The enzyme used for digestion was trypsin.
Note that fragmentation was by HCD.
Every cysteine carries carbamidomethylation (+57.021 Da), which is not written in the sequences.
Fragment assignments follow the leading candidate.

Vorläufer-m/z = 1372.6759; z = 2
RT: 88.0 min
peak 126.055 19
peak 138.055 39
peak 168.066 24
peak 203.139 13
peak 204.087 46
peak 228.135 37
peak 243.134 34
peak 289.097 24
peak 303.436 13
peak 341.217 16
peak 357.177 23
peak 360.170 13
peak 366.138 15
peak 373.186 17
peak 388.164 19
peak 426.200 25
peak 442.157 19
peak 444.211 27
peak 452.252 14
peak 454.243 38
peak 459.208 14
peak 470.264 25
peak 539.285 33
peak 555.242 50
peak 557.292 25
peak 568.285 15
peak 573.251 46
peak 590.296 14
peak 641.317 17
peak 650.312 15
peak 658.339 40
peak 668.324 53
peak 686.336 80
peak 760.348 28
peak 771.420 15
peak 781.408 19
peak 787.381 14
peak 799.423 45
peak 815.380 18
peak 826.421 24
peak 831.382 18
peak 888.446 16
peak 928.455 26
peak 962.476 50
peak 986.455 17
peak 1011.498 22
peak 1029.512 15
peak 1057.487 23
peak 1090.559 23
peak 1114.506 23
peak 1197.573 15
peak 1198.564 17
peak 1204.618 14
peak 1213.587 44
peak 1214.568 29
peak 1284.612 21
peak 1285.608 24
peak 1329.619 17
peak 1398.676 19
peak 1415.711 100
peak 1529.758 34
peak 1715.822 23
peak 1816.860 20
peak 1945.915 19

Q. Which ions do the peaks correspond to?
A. 203.139: y2 +AL; 590.296: y6; 962.476: y9 +PFQ; 1090.559: y10 +K; 1204.618: y11 +N; 1415.711: y13 +PN; 1529.758: y14 +N; 1715.822: y15 +W; 1816.860: y16 +T; 1945.915: y17 +E; 243.134: b2 +IE; 459.208: b4 +SE; 573.251: b6 +GG; 686.336: b7 +L; 799.423: b8 +I; 928.455: b9 +E; 1029.512: b10 +T; 1329.619: b12 +WN; 341.217: y4-H2O; 1398.676: y13-NH3; 555.242: b6-H2O; 668.324: b7-H2O; 781.408: b8-H2O; 1011.498: b10-H2O; 1197.573: b11-H2O; 658.339: a7; 771.420: a8; 228.135: int(GGL); 289.097: int(QC); 357.177: int(EGGL); 373.186: int(PFQ); 388.164: int(CAGV); 454.243: int(PNNK)

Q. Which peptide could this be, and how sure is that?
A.
#1 IESEGGLIETWNPNNKPFQCAGVAL | 0.99

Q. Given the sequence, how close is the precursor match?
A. The theoretical m/z is 1372.6711, which gives an error of +3.5 ppm.